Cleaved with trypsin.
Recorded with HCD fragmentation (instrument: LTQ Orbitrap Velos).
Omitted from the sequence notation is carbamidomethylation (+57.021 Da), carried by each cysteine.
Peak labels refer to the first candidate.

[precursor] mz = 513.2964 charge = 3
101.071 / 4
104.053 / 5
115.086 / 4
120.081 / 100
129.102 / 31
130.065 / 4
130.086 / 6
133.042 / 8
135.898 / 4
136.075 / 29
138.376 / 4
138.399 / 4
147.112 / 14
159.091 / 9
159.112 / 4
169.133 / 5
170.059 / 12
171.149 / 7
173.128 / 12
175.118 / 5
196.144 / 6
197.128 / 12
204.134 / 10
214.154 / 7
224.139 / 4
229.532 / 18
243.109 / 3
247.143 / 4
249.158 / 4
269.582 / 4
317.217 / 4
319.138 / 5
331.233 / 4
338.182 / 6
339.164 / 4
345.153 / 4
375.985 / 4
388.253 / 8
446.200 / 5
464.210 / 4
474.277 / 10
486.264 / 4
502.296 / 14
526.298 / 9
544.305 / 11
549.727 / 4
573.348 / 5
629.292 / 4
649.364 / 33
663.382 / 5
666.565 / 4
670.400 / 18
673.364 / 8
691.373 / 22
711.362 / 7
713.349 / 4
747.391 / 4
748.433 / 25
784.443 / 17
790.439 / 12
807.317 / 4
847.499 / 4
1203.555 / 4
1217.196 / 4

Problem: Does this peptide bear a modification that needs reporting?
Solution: No, none.

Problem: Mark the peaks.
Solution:
| m/z | ion |
|---|---|
| 147.112 | y_1 |
| 331.233 | y_3 |
| 388.253 | y_4 |
| 502.296 | y_5 |
| 649.364 | y_6 |
| 748.433 | y_7 |
| 847.499 | y_8 |
| 544.305 | b_6 |
| 691.373 | b_7 |
| 790.439 | b_8 |
| 129.102 | y_1-H2O |
| 130.086 | y_1-NH3 |
| 526.298 | b_6-H2O |
| 673.364 | b_7-H2O |
| 663.382 | a_7 |
| 243.109 | int(NGA) |
| 247.143 | int(FV) |
| 319.138 | int(FNG) |
| 120.081 | immonium F |

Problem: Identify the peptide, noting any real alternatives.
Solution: KVTGASFVVFNGALK (0.99)

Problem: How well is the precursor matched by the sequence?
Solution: The m/z calculates to 513.2961, so the error is +0.6 ppm.